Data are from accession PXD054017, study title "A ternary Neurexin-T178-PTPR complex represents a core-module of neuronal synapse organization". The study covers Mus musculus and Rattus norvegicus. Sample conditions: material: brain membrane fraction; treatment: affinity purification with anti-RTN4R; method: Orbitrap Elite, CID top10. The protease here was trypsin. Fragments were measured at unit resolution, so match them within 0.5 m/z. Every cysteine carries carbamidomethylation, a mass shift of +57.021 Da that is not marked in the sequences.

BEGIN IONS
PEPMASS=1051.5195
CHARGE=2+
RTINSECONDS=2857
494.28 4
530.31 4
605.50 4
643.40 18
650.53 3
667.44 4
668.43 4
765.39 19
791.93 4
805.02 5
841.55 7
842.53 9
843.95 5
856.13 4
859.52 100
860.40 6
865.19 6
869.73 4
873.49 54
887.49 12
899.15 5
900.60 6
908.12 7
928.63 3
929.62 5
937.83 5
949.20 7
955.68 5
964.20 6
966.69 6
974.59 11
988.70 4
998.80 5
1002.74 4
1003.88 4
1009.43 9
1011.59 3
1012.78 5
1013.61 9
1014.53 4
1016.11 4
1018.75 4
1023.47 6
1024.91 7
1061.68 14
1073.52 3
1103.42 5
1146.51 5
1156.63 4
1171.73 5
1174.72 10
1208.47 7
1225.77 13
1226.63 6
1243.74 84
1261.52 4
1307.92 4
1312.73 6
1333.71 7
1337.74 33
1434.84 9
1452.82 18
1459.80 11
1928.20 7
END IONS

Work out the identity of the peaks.
494.28 -> b5; 530.31 -> y4; 643.40 -> y5; 650.53 -> b6; 765.39 -> b7; 805.02 -> y13^2+; 841.55 -> y7-18; 842.53 -> y7-17; 859.52 -> y7; 860.40 -> y7 isotope; 873.49 -> y14^2+; 900.60 -> a8; 928.63 -> b8; 966.69 -> y16^2+; 974.59 -> y8; 1013.61 -> a9; 1061.68 -> y9; 1156.63 -> y10-18; 1174.72 -> y10; 1225.77 -> b11-18; 1243.74 -> b11; 1312.73 -> b12-18; 1337.74 -> y11; 1434.84 -> y12-18; 1452.82 -> y12; 1459.80 -> b13; 1928.20 -> b17

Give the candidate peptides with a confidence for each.
GLGEHRDYLSDSELNQLR, 99%

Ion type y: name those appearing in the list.
y4, y5, y7, y8, y9, y10, y11, y12, y13, y14 and y16.

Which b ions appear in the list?
b5, b6, b7, b8, b11, b13 and b17.